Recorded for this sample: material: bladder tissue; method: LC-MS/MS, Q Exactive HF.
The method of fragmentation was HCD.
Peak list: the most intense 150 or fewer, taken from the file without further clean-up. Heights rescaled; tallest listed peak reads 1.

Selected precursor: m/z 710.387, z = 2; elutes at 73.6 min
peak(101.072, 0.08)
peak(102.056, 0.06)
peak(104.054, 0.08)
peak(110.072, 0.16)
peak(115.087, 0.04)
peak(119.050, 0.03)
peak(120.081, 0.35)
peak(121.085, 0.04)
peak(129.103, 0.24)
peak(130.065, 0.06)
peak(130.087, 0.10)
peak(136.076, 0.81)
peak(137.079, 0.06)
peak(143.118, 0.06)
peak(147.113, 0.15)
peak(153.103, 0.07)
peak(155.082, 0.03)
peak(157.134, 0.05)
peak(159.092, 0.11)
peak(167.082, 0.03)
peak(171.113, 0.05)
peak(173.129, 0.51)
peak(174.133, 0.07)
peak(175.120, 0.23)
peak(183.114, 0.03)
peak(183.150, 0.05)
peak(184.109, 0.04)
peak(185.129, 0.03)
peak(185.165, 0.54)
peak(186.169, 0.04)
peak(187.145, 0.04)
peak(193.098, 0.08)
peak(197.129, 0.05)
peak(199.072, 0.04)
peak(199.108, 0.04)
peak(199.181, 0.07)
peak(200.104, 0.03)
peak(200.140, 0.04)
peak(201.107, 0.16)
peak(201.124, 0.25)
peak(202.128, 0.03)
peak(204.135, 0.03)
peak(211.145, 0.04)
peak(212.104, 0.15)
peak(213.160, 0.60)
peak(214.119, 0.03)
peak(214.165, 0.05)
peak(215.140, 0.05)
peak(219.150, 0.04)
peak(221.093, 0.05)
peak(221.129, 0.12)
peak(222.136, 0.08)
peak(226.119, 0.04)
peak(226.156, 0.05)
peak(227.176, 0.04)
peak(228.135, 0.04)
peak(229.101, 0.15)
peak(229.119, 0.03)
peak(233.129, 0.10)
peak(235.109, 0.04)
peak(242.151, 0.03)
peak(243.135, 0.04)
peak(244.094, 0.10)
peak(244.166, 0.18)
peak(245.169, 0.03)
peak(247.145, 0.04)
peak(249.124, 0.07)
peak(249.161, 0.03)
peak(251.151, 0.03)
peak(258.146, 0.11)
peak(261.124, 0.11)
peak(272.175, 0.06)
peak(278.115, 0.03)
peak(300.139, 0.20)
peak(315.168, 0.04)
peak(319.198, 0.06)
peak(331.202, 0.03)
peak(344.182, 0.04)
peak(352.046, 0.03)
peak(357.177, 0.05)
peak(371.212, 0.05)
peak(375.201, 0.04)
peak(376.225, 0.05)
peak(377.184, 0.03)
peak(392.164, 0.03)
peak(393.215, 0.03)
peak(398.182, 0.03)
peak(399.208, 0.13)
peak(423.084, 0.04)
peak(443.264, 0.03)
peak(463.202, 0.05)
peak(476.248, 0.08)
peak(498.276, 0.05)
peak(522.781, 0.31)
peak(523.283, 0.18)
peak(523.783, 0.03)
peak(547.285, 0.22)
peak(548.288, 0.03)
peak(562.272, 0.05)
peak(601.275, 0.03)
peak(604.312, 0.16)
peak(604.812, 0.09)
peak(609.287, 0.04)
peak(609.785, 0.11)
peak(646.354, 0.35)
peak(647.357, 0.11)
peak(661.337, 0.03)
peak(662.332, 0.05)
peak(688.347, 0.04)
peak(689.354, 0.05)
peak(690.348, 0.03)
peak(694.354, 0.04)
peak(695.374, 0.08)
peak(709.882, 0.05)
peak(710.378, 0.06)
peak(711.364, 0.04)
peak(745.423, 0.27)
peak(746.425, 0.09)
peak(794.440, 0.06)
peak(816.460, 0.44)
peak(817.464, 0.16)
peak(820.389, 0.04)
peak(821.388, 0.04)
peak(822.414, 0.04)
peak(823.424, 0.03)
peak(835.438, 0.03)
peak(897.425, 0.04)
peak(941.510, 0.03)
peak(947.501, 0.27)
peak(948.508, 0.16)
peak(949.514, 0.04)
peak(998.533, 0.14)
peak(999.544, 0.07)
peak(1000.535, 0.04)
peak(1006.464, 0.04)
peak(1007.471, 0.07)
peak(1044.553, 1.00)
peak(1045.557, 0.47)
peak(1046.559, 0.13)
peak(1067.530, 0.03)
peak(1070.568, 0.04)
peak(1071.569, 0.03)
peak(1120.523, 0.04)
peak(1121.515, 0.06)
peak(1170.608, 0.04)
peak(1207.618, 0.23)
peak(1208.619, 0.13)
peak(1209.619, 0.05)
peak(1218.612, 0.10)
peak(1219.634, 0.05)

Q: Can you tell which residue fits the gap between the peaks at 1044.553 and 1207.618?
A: The interval measures 163.065 and matches tyrosine (Y), residue mass 163.063.

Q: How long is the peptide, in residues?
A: Number of residues: 13.

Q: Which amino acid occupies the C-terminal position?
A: R, that is, arginine.

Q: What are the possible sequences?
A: VIYPMAVVATAER
Confidence in the match: secure
Also possible: none close

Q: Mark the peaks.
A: imm E (102.06); imm M (104.05); imm Y (136.08); imm Y M+1 (137.08); int AV-CO (143.12); int AV (171.11); y1 (175.12); a2 (185.17); a2 M+1 (186.17); int PM-CO (201.11); b2 (213.16); b2 M+1 (214.17); int PM (229.10); int YP-CO (233.13); int YP (261.12); int PMA (300.14); y6-NH3^2 (315.17); y3 (375.20); b3 (376.23); int YPM (392.16); int PMAV (399.21); int YPMA (463.20); y4 (476.25); int PMAVV (498.28); y10^2 (522.78); y10^2 M+1 (523.28); y10^2 M+2 (523.78); y5 (547.29); y5 M+1 (548.29); y6 (646.35); y6 M+1 (647.36); y7 (745.42); y7 M+1 (746.43); y8 (816.46); y8 M+1 (817.46); y9 (947.50); y9 M+1 (948.51); y9 M+2 (949.51); y10 (1044.55); y10 M+1 (1045.56); y10 M+2 (1046.56); y11 (1207.62); y11 M+1 (1208.62); y11 M+2 (1209.62)

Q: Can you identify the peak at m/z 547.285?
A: That peak, m/z 547.285, is y5: the last 5 residues (ATAER), charge 1+.

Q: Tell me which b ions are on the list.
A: b2 and b3.

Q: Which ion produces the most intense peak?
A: m/z 1044.553: y10, the last 10 residues (PMAVVATAER), charge 1+.